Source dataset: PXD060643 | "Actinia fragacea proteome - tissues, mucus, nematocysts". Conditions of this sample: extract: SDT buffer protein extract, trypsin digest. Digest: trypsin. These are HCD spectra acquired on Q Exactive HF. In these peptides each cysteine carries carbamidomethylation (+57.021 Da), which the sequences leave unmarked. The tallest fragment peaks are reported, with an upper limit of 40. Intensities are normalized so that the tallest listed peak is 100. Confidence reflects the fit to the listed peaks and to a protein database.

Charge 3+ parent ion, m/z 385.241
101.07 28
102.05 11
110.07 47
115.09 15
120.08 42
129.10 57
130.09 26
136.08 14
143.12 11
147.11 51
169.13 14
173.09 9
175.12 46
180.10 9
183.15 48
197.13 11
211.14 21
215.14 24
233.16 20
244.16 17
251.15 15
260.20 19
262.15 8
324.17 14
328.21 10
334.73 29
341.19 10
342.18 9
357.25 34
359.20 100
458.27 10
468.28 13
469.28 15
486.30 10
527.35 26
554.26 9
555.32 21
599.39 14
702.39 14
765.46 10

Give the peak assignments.
y1 at 175.12 | y2 at 262.15 | y3 at 359.20 | y3++ at 180.10 | y4 at 458.27 | y5 at 555.32 | y7 at 765.46 | b4 at 486.30 | b5 at 599.39 | y3-H2O at 341.19 | y3-NH3 at 342.18 | b4-NH3 at 469.28 | a2 at 233.16 | imm(F) at 120.08

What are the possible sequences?
1. IFKPIPVPSR	99%

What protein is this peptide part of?
Eukaryotic translation initiation factor 3 subunit H (LOC116293583, A0A6P8HWD1, Actinia tenebrosa), residues 285 to 294.

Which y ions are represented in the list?
y1, y2, y3, y4, y5 and y7.